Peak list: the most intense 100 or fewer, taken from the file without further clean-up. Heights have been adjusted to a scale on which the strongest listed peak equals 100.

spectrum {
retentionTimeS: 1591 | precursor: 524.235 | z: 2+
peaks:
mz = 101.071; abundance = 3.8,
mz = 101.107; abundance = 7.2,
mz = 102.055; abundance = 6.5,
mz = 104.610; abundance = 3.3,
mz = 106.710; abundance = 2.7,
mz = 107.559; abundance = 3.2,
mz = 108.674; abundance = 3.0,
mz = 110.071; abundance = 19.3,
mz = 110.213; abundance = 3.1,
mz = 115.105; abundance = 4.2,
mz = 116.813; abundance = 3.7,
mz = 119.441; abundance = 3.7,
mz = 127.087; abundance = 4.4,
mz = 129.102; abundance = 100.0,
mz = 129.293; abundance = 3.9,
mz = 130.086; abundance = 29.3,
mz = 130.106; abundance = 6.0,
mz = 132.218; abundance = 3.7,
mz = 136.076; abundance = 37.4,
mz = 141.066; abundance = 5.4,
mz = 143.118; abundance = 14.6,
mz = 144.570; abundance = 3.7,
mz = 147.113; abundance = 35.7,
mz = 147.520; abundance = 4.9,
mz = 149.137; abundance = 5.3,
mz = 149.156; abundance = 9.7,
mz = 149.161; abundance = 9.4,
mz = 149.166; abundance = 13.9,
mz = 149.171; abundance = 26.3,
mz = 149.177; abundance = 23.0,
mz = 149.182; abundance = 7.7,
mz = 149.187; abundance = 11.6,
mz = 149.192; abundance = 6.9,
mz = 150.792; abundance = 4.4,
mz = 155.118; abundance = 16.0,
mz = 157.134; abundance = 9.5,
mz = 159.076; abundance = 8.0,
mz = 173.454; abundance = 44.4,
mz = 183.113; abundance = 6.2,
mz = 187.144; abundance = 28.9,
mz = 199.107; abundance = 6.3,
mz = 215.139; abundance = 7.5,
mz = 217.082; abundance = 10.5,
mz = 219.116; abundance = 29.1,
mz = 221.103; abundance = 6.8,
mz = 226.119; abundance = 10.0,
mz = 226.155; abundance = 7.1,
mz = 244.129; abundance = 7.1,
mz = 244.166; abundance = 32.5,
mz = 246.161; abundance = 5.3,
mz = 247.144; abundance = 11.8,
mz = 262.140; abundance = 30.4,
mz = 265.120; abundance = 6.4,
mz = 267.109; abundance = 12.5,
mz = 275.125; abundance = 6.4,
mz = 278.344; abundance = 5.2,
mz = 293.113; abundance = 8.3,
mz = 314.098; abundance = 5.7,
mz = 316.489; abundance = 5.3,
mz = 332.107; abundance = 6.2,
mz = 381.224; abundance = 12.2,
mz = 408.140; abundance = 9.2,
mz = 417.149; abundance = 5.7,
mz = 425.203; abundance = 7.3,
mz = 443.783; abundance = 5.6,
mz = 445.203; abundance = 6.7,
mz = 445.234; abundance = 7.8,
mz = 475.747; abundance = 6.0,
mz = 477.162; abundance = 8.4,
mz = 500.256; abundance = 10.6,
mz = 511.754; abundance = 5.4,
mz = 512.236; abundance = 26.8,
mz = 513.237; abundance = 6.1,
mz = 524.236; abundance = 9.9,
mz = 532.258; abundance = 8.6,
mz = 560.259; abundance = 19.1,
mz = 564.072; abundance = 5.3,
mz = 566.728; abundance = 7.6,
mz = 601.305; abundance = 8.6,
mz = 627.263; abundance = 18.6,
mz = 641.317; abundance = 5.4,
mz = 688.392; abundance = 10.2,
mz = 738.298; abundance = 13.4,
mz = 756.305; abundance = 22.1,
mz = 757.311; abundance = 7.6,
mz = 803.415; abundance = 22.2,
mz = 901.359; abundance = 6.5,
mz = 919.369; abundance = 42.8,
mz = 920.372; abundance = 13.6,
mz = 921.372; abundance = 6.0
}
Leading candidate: KYEDSYDK
Conf.: 0.99
Source protein: Probable cytosol aminopeptidase (pepA, Q8RHT8); Position in protein: 8-15; Protein's organism: Fusobacterium nucleatum; Precursor neutral mass: 1046.455 Da; Order taken from the database: none
Matched peaks: {"101.107": "a(1)", "102.055": "Imm-E", "129.102": "y(1)-H2O", "130.086": "y(1)-NH3", "130.106": "y(1)-H2O 13C", "136.076": "Imm-Y", "147.113": "y(1)", "244.129": "y(2)-H2O", "262.140": "y(2)", "314.098": "int. EDS-H2O", "332.107": "int. EDS", "408.140": "int. YED", "425.203": "y(3)", "512.236": "y(4)", "513.237": "y(4) 13C", "524.236": "p++", "627.263": "y(5)", "738.298": "y(6)-H2O", "756.305": "y(6)", "757.311": "y(6) 13C", "901.359": "b(7)", "919.369": "y(7)", "920.372": "y(7) 13C", "921.372": "y(7) 13C2"}

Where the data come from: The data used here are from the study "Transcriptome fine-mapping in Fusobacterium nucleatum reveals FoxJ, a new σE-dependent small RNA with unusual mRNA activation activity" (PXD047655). Origin (species): Fusobacterium nucleatum subsp. nucleatum ATCC 23726. The sample: strain: ATCC 23726; material: cells; genome: NZ_CP028109.1. Digestion was done with trypsin. MS2 spectra: HCD, acquired on Orbitrap Fusion.